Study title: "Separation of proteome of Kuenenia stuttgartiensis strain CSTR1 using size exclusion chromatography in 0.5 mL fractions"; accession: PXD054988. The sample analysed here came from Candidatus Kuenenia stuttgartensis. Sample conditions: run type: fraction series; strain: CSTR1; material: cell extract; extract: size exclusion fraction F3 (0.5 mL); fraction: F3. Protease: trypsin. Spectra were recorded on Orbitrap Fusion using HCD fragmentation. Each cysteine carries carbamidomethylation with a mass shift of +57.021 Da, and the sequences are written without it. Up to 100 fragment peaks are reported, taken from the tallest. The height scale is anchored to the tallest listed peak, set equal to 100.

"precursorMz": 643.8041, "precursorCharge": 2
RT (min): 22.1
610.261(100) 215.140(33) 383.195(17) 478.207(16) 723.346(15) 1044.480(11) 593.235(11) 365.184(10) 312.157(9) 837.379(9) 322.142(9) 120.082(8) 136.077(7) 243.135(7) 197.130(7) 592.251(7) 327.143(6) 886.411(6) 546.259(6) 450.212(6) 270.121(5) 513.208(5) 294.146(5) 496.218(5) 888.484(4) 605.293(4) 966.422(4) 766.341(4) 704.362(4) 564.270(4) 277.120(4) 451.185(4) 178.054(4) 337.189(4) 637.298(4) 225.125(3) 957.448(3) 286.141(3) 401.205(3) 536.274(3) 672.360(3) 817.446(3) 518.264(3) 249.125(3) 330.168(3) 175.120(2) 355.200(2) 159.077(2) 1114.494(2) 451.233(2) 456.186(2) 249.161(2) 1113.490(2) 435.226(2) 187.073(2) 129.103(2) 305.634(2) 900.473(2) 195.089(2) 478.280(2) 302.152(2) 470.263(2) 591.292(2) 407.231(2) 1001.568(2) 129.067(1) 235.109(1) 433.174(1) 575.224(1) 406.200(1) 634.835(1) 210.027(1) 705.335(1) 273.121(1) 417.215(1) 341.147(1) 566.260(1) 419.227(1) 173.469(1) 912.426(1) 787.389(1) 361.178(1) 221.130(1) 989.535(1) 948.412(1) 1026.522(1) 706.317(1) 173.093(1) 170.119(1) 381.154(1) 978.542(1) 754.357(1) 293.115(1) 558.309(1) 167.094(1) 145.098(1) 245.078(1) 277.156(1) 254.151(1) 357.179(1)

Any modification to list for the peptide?
No modifications to list.

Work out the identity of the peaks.
  270.12 y2
  327.14 y3
  456.19 y4
  513.21 y5
  610.26 y6
  305.63 y6^2+
  723.35 y7
  886.41 y8
  957.45 y9
  1044.48 y10
  243.14 b2
  330.17 b3
  401.21 b4
  564.27 b5
  592.25 y6-H2O
  593.24 y6-NH3
  705.34 y7-H2O
  706.32 y7-NH3
  225.13 b2-H2O
  312.16 b3-H2O
  383.20 b4-H2O
  546.26 b5-H2O
  215.14 a2
  536.27 a5
  159.08 int. SA
  167.09 int. GH-CO
  187.07 int. GE
  195.09 int. GH
  235.11 int. AY
  249.16 int. YI-CO
  277.16 int. YI
  322.14 int. SAY
  341.15 int. PGEG
  381.15 int. GEGH
  435.23 int. ISAY
  478.21 int. PGEGH
  136.08 Y immonium

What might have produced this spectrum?
EISAYIPGEGHN 99%

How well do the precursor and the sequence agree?
With a calculated m/z of 643.8042, the error comes to -0.2 ppm.

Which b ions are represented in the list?
b2, b3, b4 and b5.

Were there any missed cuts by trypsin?
No, none.